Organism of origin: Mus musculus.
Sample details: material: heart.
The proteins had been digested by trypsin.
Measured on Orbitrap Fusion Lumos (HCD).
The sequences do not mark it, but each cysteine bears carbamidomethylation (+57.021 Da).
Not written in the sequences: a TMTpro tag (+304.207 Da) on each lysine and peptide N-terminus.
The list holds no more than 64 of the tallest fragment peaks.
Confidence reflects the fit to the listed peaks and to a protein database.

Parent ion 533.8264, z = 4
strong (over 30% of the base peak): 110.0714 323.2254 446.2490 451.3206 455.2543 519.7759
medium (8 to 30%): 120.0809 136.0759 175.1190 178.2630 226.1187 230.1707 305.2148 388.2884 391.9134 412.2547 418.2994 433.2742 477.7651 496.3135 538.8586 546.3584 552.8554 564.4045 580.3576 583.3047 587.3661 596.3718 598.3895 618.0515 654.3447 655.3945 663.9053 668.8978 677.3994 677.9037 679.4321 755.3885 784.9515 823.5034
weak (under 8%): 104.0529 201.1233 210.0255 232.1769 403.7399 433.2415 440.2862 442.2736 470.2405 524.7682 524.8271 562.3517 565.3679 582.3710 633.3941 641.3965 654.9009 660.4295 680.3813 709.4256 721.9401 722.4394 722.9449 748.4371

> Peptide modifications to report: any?
Negative.

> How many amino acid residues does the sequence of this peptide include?
It contains 10 residues.

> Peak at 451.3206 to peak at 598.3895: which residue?
The gap comes to 147.0689. The residue that fits is phenylalanine (F), residue mass 147.0684.

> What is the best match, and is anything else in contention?
QLMAEKPQFK, firm, 99%

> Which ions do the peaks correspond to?
451.3206 y1 +K, 598.3895 y2 +F, 823.5034 y4 +PQ, 412.2547 y4(2+), 433.2742 b1 +Q, 546.3584 b2 +L, 677.3994 b3 +M, 748.4371 b4 +A, 655.3945 b6(2+) +EK, 709.4256 y3-NH3, 403.7399 y4-NH3(2+), 633.3941 internal-AEK, 104.0529 imm. M, 120.0809 imm. F, 305.2148 whole tag